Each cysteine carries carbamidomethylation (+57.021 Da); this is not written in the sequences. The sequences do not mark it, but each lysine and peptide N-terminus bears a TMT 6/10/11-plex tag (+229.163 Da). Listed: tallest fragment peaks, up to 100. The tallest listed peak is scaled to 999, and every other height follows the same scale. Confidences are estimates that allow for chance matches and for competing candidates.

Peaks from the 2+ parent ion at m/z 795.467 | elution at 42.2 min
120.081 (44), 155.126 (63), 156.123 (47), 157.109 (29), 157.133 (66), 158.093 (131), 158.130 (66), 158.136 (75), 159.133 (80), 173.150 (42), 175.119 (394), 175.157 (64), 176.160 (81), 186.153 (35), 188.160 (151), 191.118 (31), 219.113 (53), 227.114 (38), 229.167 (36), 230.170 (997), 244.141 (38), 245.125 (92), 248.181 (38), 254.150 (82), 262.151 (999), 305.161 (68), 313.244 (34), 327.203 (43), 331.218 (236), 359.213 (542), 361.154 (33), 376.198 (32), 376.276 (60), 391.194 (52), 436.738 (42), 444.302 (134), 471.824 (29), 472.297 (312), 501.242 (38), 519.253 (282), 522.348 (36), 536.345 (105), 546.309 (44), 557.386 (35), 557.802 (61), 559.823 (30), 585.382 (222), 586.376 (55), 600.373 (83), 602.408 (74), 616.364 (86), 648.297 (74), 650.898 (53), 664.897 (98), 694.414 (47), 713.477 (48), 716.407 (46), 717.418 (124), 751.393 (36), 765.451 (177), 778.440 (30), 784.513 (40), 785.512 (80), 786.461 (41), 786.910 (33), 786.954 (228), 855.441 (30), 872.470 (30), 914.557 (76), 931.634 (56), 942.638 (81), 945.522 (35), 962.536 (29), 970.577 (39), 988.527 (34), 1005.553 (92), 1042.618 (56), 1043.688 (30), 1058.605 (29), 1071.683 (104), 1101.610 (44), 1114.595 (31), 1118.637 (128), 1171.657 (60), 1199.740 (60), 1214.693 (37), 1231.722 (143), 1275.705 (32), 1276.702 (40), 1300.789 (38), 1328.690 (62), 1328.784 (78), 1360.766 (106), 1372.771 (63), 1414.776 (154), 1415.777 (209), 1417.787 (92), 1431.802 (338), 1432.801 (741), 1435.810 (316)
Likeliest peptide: EILKEQESR
Match confidence: 99%
Mods: only the fixed ones; Theoretical neutral mass: 1588.9190 Da; Protein: Parkinson disease protein 7 homolog (Park7, Q99LX0); Location: 90-98; Species: Mus musculus; Neutral mass: 1588.919 Da; Stretches of unproven order: none
Peaks accounted for: y1 at 175.12 | y2 at 262.15 | y3 at 391.19 | y4 at 519.25 | y5 at 648.30 | y6 at 1005.55 | y7 at 1118.64 | y7^2 at 559.82 | y8 at 1231.72 | y8^2 at 616.36 | b1 at 359.21 | b2 at 472.30 | b3 at 585.38 | b4 at 942.64 | b4^2 at 471.82 | b5 at 1071.68 | b5^2 at 536.35 | b6 at 1199.74 | b6^2 at 600.37 | b7 at 1328.78 | b7^2 at 664.90 | y1-H2O at 157.11 | y1-NH3 at 158.09 | y2-H2O at 244.14 | y2-NH3 at 245.13 | y4-H2O at 501.24 | y6-NH3 at 988.53 | y7-NH3 at 1101.61 | y8-NH3 at 1214.69 | a1 at 331.22 | a2 at 444.30 | a3 at 557.39 | a5 at 1043.69 | a7 at 1300.79 | prec-H2O^2 at 786.46 | prec-NH3^2 at 786.95 | internal ILKE at 713.48 | cleaved tag at 230.17

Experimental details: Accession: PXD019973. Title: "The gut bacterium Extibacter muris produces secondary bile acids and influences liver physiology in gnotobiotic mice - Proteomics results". The sample was taken from Mus musculus. Peptides were generated by digestion with trypsin. Spectra from Q Exactive HF.